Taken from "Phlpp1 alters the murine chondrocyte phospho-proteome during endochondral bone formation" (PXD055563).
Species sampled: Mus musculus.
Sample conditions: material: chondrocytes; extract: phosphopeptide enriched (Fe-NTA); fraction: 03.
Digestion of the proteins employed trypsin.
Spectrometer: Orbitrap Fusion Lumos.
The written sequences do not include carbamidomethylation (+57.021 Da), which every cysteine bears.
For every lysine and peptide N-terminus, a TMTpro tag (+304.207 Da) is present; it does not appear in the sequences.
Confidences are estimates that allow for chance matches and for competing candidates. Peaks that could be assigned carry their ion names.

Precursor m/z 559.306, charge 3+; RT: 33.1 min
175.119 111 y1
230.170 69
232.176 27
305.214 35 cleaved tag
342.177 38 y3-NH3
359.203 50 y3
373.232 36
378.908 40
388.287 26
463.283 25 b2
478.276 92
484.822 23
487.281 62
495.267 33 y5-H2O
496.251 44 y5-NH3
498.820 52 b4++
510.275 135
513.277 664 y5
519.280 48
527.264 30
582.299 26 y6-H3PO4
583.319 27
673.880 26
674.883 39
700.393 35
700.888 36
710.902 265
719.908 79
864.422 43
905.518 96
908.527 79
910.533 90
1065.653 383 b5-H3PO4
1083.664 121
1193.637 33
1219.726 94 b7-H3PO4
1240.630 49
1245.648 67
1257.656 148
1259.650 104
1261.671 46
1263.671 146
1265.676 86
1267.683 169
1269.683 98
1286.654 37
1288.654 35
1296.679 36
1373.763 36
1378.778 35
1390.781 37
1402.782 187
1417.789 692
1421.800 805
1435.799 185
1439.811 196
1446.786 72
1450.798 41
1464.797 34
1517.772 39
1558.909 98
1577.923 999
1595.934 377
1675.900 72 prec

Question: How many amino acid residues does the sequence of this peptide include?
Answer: 10 residues in total.

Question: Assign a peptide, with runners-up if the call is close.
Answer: GTTKS[Phospho]PGPSR (confident)

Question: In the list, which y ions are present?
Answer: y1, y3 and y5.

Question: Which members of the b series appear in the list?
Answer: b2 and b4.